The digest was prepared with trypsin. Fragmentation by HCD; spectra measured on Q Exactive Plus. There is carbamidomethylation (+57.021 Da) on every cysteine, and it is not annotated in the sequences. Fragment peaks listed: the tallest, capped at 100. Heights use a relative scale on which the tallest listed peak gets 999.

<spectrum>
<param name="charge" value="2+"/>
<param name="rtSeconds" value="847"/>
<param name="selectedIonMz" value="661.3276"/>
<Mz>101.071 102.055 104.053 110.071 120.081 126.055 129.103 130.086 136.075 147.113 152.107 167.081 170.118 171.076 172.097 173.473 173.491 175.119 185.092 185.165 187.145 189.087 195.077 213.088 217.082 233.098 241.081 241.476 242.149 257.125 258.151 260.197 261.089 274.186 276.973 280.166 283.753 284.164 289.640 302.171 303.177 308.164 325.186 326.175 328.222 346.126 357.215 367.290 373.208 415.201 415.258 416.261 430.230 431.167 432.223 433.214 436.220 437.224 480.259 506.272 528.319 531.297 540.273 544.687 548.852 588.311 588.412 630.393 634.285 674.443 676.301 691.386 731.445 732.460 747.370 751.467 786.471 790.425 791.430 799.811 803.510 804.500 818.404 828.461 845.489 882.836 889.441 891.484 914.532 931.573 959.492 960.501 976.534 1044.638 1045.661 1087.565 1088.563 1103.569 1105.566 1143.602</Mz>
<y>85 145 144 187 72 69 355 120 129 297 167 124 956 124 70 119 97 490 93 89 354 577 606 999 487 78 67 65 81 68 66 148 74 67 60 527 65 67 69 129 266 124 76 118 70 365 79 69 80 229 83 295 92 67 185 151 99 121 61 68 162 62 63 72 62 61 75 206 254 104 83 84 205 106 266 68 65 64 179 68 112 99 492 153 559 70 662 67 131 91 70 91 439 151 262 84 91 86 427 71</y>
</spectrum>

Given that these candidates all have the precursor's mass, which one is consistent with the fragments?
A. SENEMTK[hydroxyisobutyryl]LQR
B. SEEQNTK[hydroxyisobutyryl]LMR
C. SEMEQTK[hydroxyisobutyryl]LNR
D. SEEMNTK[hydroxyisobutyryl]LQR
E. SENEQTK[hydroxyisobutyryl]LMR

Choice D, SEEMNTK[hydroxyisobutyryl]LQR.

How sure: 90%
Fragment assignments: 101.07 (immonium Q), 102.06 (immonium E), 104.05 (immonium M), 175.12 (y(1)+), 189.09 (a(2)+), 217.08 (b(2)+), 303.18 (y(2)+), 346.13 (b(3)+), 357.22 (y(5)-H2O++), 416.26 (y(3)+), 430.23 (int. NTK[hydroxyisobutyryl]), 480.26 (y(7)-NH3++), 630.39 (y(4)+), 731.45 (y(5)+), 828.46 (y(6)-NH3+), 845.49 (y(6)+), 959.49 (y(7)-NH3+), 976.53 (y(7)+), 1087.57 (y(8)-H2O+), 1088.56 (y(8)-H2O+ iso1), 1105.57 (y(8)+)